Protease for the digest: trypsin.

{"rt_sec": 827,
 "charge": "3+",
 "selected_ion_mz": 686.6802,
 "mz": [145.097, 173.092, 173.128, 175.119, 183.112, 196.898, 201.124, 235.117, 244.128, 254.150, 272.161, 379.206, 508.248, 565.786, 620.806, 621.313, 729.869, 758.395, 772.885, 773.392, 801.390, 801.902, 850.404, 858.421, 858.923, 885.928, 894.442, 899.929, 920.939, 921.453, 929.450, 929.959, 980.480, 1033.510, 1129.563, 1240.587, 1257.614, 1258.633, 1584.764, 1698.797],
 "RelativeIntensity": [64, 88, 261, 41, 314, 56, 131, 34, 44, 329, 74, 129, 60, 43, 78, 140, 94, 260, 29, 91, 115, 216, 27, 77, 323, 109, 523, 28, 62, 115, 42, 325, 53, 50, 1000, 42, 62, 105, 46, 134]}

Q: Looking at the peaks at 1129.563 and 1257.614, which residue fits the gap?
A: The distance between the peaks is 128.051, which fits the residue mass of glutamine (Q), 128.059.

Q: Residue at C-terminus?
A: Arginine, written R.

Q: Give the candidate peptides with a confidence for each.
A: VTAANGSTVQPHHHLEGFR, very strong, 99%

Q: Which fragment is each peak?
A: y9 = 1129.563, b3-H2O = 254.150, b2-H2O = 183.112, a2 = 173.128, y6 = 758.395, y15-NH3 = 1698.797, b2 = 201.124, y3 = 379.206, y14²⁺ = 801.390, int(TA) = 173.092, y10-NH3²⁺ = 620.806, y15²⁺ = 858.421, b3 = 272.161, int(TA-CO) = 145.097, y17-NH3²⁺ = 920.939, y10 = 1257.614, y4 = 508.248, y14-NH3 = 1584.764, int(TAA) = 244.128, b10 = 929.450, y10-NH3 = 1240.587, y1 = 175.119, int(PH) = 235.117, y13²⁺ = 772.885

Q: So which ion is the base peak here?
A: Ion y9 is the peak at m/z 1129.563: the last 9 residues (PHHHLEGFR), charge 1+.

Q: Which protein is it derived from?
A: Catalase (SMACR_04557, A0A8S8ZIV8), residues 624 to 642.

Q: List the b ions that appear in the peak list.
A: b2, b3 and b10.

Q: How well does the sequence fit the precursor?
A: The theoretical m/z is 686.6803, which gives an error of -0.2 ppm.